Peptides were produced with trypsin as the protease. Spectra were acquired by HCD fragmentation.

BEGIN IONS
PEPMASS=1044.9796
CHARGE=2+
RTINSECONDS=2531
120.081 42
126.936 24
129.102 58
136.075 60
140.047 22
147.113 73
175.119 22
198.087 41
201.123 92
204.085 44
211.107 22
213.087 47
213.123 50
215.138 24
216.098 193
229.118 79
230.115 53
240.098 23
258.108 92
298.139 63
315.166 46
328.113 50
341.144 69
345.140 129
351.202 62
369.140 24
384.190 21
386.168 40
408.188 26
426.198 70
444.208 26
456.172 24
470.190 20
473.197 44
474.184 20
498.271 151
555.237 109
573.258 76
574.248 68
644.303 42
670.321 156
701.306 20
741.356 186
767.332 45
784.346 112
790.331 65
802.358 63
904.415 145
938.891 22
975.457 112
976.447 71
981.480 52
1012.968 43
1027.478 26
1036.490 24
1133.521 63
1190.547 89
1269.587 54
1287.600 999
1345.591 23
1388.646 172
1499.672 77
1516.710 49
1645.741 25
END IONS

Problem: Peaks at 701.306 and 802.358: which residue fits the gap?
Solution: Observed difference: 101.052. Matching residue: threonine (T). Residue mass: 101.048.

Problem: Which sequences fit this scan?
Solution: {"EVSQEQTPGSAAYAGDFGFK": 0.99}

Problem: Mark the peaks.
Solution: 120.08 = F immonium | 129.10 = y1-H2O | 136.08 = Y immonium | 147.11 = y1 | 198.09 = int. SQ-H2O | 201.12 = a2 | 211.11 = b2-H2O | 216.10 = int. SQ | 229.12 = b2 | 230.12 = int. QT | 240.10 = int. QE-H2O | 258.11 = int. QE | 298.14 = b3-H2O | 315.17 = int. VSQ | 345.14 = int. SQE | 351.20 = y3 | 384.19 = int. QTPG | 386.17 = int. QEQ | 426.20 = b4-H2O | 444.21 = b4 | 473.20 = int. SQEQ | 498.27 = y4 | 555.24 = b5-H2O | 644.30 = y13^2 | 670.32 = y6 | 701.31 = b6 | 741.36 = y7 | 784.35 = b7-H2O | 802.36 = b7 | 904.42 = y8 | 975.46 = y9 | 1133.52 = y11 | 1190.55 = y12 | 1269.59 = y13-H2O | 1287.60 = y13 | 1388.65 = y14 | 1499.67 = y15-NH3 | 1516.71 = y15 | 1645.74 = y16

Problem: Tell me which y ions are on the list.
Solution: y1, y3, y4, y6, y7, y8, y9, y11, y12, y13, y14, y15 and y16.

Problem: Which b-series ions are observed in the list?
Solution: b2, b4, b6 and b7.

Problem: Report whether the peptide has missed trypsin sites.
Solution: None.